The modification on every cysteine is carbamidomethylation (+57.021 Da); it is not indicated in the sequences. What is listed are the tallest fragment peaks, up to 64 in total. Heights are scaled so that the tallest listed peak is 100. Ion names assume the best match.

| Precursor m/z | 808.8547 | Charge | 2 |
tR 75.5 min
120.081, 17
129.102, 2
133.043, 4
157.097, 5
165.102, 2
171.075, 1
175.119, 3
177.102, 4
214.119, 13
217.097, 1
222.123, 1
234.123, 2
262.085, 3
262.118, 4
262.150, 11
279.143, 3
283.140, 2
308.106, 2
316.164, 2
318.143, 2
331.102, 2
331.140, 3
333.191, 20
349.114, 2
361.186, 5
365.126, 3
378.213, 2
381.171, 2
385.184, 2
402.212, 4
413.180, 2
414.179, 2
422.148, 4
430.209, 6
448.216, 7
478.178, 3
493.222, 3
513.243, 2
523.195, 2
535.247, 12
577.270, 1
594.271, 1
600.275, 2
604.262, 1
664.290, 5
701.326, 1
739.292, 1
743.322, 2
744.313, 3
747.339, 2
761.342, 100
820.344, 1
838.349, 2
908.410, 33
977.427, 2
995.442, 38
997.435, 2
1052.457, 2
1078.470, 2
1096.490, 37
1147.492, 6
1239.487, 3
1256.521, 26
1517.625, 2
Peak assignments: 761.342 [y7]; 995.442 [y9]; 1096.490 [y10]; 908.410 [y8]; 1256.521 [y11]; 333.191 [a4]; 120.081 [immonium F]; 214.119 [b3]; 535.247 [y5]; 262.150 [y2]; 448.216 [y4]; 430.209 [y4-H2O]; 664.290 [y6]; 361.186 [b4]; 157.097 [b2]; 133.043 [immonium C(cam)]; 422.148 [int. GGFC]; 262.118 [int. GGF]; 744.313 [y7-NH3]; 1239.487 [y11-NH3]; 262.085 [int. CT]; 175.119 [y1]; 365.126 [int. GFC]; 308.106 [int. FC]; 1078.470 [y10-H2O]; 838.349 [b8-H2O]; 129.102 [a2]; 381.171 [y7++]; 1517.625 [y14]; 977.427 [y9-H2O]
Ranking:
- VGGFCTSFPESGESR | 99%
Modifications: only the fixed ones
Calculated mass: 1615.6937 Da
Share of listed intensity explained: 84%
Bonds covered: 13 of 14
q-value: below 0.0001
From protein: Oligoendopeptidase F (BATR1942_14395, A0ABN3ZHZ2)
Location: 353-367
Protein's organism: Bacillus atrophaeus
Order not fixed by the main ion series: G12-E13

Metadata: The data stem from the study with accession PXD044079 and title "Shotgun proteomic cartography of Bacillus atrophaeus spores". The sample under study is from Bacillus atrophaeus ATCC 9372. Sample details: strain: ATCC 9372; material: spores; extract: SDS-PAGE single band, trypsin digest. Proteolysis was carried out with trypsin. The data come from Q Exactive HF.